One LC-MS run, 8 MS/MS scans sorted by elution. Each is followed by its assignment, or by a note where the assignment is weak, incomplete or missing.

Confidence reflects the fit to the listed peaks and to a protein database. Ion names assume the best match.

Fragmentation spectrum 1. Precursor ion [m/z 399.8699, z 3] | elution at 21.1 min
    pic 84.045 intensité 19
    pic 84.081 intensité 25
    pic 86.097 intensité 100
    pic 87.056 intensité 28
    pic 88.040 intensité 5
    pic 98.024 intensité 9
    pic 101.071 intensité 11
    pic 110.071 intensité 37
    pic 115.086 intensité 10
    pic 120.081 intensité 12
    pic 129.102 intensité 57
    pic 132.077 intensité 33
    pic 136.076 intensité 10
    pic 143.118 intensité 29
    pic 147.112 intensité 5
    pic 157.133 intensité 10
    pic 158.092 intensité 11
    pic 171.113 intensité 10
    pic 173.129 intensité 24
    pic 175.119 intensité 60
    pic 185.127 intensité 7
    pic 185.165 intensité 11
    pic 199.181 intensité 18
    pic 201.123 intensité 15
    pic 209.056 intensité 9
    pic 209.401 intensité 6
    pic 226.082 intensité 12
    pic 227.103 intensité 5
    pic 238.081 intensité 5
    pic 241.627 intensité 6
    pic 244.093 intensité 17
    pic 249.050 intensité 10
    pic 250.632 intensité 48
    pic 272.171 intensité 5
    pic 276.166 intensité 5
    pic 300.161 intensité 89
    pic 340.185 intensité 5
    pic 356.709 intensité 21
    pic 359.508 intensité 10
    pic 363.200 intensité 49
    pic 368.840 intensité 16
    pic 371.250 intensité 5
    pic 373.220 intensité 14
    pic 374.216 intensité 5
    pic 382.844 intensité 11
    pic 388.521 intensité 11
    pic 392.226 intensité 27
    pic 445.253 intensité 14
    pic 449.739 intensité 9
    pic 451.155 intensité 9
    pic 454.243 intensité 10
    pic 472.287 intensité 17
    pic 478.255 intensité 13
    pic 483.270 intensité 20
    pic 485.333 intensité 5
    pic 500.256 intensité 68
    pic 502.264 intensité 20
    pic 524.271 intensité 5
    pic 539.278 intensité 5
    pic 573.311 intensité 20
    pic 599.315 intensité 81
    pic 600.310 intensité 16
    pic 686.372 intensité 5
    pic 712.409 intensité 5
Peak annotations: 147.112 -> y1, 500.256 -> y4, 250.632 -> y4^2, 599.315 -> y5, 300.161 -> y5^2, 712.409 -> y6, 356.709 -> y6^2, 392.226 -> y7^2, 449.739 -> y8^2, 478.255 -> y9^2, 129.102 -> y1-H2O, 241.627 -> y4-H2O^2, 226.082 -> b2-NH3, 87.056 -> a1, 84.045 -> Q-NH3 immonium, 84.081 -> K-NH3 immonium, 86.097 -> L/I immonium, 88.040 -> D immonium, 101.071 -> Q immonium, 110.071 -> H immonium
Shortlist:
- NQGDALVHS(+27.99)TK (55%)
- NQGDALVHST(+27.99)K (30%)
The fragments leave the site open.

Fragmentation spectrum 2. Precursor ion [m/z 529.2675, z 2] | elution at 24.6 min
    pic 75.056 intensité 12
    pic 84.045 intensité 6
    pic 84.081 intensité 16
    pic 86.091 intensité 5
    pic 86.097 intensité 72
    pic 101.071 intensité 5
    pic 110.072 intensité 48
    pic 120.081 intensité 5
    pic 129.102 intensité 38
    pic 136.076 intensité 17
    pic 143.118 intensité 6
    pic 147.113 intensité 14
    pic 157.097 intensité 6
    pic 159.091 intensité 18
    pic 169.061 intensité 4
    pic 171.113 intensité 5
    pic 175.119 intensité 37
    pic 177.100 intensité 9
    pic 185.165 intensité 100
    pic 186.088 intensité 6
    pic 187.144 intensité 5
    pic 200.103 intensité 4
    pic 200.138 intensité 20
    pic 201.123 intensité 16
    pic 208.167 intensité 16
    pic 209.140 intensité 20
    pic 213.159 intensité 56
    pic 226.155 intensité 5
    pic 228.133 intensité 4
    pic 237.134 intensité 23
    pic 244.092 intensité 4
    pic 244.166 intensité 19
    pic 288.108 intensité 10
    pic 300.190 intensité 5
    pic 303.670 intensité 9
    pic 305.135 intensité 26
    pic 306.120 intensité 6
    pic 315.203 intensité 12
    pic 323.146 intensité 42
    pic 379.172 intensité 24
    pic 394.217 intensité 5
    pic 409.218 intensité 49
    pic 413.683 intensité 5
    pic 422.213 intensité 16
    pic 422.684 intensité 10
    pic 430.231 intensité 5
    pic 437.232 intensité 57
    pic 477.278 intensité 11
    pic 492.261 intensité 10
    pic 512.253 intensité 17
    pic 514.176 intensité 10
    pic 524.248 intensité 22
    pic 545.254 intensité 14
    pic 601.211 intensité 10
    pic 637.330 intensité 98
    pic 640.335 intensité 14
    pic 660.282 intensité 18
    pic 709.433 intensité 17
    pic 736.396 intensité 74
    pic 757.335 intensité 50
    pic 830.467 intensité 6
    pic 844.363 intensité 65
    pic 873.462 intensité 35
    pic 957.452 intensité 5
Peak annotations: 147.113 -> y1, 244.166 -> y2, 315.203 -> y3, 430.231 -> y4, 545.254 -> y5, 660.282 -> y6, 757.335 -> y7, 379.172 -> y7^2, 844.363 -> y8, 422.684 -> y8^2, 957.452 -> y9, 213.159 -> b2, 300.190 -> b3, 129.102 -> y1-H2O, 226.155 -> y2-H2O, 413.683 -> y8-H2O^2, 185.165 -> a2, 514.176 -> PDDDA internal, 84.081 -> K-NH3 immonium, 86.097 -> L/I immonium
Shortlist:
- VLSPDDDAPK at M+1 (99%)

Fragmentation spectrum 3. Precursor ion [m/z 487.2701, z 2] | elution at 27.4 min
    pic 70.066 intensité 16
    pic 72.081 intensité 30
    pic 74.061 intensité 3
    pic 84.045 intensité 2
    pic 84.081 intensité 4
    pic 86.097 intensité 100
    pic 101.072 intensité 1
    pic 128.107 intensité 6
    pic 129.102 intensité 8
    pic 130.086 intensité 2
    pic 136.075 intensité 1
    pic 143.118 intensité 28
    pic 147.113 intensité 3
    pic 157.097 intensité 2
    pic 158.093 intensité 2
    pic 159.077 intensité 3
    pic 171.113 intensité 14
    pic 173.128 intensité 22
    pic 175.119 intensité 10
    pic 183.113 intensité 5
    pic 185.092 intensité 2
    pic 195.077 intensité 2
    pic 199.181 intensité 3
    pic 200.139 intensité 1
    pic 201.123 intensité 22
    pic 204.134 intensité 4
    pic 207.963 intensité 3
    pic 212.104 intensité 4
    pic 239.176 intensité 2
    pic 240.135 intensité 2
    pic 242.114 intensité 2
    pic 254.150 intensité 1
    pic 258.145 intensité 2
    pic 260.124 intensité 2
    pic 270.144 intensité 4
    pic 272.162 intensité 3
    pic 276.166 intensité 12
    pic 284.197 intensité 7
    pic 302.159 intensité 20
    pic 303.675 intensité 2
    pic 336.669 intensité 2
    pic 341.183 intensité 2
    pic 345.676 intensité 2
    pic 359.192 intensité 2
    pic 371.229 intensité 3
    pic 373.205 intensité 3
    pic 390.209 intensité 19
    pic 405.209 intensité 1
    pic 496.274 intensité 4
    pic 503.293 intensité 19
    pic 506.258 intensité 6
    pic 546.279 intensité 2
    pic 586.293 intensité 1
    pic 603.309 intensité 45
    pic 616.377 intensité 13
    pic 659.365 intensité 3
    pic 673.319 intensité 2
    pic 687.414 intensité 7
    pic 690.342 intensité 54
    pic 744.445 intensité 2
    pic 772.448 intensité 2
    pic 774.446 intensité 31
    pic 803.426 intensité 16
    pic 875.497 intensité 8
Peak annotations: none
Shortlist: no peptide assigned

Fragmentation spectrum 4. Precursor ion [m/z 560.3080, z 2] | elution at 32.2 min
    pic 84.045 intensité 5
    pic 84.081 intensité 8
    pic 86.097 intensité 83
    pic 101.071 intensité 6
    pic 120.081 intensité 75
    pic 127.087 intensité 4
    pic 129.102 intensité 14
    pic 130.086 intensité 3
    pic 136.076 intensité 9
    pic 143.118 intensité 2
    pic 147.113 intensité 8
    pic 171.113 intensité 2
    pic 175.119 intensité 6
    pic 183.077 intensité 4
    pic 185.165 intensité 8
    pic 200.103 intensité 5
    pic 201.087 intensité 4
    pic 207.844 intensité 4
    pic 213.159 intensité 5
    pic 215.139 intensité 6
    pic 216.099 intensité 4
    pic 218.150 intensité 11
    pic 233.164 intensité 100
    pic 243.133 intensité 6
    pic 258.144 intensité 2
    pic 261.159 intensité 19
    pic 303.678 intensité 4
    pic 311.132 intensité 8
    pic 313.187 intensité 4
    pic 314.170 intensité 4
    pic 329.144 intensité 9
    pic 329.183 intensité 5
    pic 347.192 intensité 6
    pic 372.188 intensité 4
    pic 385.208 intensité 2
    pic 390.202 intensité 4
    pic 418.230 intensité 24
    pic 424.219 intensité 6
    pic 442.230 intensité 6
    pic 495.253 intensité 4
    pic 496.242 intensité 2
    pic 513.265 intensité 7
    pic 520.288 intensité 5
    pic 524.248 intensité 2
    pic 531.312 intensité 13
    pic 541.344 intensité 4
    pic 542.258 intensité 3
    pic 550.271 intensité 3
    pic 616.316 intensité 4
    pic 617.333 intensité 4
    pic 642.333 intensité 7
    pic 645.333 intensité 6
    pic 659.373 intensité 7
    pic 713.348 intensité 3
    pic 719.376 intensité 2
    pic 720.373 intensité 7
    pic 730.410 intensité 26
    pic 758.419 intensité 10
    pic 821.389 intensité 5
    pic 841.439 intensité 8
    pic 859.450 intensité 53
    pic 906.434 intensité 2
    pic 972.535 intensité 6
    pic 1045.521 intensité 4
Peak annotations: none
Shortlist: no peptide assigned

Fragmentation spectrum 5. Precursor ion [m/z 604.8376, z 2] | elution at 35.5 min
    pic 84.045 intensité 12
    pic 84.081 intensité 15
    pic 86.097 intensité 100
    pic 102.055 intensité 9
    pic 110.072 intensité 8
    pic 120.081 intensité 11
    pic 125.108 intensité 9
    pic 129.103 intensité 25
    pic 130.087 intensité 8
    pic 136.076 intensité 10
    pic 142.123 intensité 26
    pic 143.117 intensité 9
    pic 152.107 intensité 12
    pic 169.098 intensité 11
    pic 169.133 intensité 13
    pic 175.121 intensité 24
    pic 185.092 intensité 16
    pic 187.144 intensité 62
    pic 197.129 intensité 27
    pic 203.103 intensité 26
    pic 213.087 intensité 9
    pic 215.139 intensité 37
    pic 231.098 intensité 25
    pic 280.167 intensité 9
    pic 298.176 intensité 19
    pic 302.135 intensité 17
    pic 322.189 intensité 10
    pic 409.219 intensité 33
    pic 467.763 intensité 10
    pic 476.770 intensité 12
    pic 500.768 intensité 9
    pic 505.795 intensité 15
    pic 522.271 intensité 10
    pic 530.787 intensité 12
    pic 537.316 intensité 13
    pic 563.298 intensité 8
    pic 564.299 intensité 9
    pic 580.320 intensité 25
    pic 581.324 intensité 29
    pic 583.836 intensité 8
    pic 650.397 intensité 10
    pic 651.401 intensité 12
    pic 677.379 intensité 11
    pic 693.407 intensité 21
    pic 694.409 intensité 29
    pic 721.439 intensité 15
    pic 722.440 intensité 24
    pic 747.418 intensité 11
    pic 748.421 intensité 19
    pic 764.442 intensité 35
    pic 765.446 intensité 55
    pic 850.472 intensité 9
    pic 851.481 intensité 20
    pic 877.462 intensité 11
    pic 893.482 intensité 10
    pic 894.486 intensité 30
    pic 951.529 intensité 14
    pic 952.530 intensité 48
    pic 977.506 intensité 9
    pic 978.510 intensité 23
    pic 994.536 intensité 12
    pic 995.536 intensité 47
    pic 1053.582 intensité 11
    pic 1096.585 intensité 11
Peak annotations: 175.121 -> y1, 322.189 -> y2, 409.219 -> y3, 580.320 -> y4, 693.407 -> y5, 764.442 -> y6, 893.482 -> y7, 994.536 -> y8, 215.139 -> b2, 563.298 -> y4-NH3, 747.418 -> y6-NH3, 977.506 -> y8-NH3, 197.129 -> b2-H2O, 298.176 -> b3-H2O, 187.144 -> a2, 302.135 -> TEA internal, 84.045 -> E-H2O immonium, 86.097 -> L/I immonium, 102.055 -> E immonium, 120.081 -> F immonium
Shortlist:
- LTTEAIK(+43.01)SFR (90%)

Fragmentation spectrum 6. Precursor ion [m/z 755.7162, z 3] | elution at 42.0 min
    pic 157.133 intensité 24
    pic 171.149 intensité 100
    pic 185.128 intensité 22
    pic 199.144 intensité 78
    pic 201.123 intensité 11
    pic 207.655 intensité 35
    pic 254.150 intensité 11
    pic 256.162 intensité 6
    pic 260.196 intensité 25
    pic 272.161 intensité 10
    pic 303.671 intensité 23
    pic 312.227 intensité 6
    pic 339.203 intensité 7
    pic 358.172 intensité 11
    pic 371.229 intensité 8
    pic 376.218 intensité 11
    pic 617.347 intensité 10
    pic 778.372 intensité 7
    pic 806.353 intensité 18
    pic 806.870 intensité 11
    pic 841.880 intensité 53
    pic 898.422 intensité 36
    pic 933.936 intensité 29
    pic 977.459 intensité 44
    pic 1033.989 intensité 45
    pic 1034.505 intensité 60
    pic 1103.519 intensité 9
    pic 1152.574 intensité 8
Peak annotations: 260.196 -> y2, 617.347 -> y5, 1103.519 -> y10, 806.353 -> y14^2, 841.880 -> y15^2, 898.422 -> y16^2, 933.936 -> y17^2, 977.459 -> y18^2, 1033.989 -> y19^2, 199.144 -> b2, 312.227 -> b3, 371.229 -> y3-H2O, 171.149 -> a2, 157.133 -> AI-CO internal, 185.128 -> AI internal, 201.123 -> LS internal, 254.150 -> LSA-H2O internal, 256.162 -> AIA internal, 272.161 -> LSA internal
Shortlist:
- VVLSAIANAEH(+57.02)NEGADIDELK (25%)
- VVLSAIANAE(+57.02)HNEGADIDELK (10%)
The fragments leave the site open.

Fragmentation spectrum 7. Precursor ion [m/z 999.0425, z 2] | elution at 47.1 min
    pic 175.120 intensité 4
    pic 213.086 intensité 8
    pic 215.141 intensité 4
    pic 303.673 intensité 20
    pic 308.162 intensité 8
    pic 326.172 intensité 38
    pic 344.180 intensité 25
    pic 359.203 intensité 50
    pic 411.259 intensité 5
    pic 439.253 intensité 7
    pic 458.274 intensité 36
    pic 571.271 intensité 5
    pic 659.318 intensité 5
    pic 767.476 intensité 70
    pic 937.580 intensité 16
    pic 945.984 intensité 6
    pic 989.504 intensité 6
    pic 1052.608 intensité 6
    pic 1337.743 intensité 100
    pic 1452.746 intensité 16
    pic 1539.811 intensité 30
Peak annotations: 175.120 -> y1, 359.203 -> y3, 458.274 -> y4, 767.476 -> y7, 937.580 -> y9, 1052.608 -> y10, 1337.743 -> y13, 1452.746 -> y14, 1539.811 -> y15, 344.180 -> b3, 659.318 -> b6, 213.086 -> b2-H2O, 326.172 -> b3-H2O, 439.253 -> b4-H2O, 571.271 -> PSTDAV internal
Shortlist:
- ETLLSDPSTDAVPLVVPSR at M+1 (99%)

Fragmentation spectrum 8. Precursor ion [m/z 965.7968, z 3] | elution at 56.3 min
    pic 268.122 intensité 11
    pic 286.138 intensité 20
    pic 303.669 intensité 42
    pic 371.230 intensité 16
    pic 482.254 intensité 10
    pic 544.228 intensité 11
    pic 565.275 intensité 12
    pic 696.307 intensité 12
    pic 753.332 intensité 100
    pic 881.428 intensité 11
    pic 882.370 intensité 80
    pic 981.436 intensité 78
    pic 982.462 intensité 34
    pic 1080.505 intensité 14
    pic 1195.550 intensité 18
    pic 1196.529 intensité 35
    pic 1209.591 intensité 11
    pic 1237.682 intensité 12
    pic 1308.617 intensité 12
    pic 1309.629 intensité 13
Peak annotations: 565.275 -> y4, 696.307 -> y5, 753.332 -> y6, 882.370 -> y7, 981.436 -> y8, 1080.505 -> y9, 1308.617 -> y11, 1196.529 -> y21-NH3^2, 286.138 -> VEG internal, 1309.629 -> y11 M+1
Shortlist:
- DGVITVEDGKSLENELDVVEGMQFDR at M+1 (70%)
- DGVITVEDGKSLEN(+0.98)ELDVVEGMQFDR (20%)
The 1 Da shift has two readings: isotope or deamidation.

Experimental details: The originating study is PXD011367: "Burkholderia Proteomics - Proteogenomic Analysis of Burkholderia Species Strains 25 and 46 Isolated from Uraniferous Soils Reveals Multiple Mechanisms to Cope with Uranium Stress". The sample comes from Burkholderia sp. H5.7(2011). Cell pellets lysed in SDS buffer with freeze-thaw and bead beating; SDS-PAGE lanes cut into four sections, in-gel trypsin digestion; nanoLC C18 60 min gradient, Q Exactive HF data-dependent MS/MS; three technical replicates. Sample details: strain: SRS-46; genome: SAMN08567954; material: cells; treatment: uranyl nitrate; dose: 1000 µM uranium; time: 1 day; medium: 4 M medium with 0.04% yeast extract. The digest was prepared with trypsin.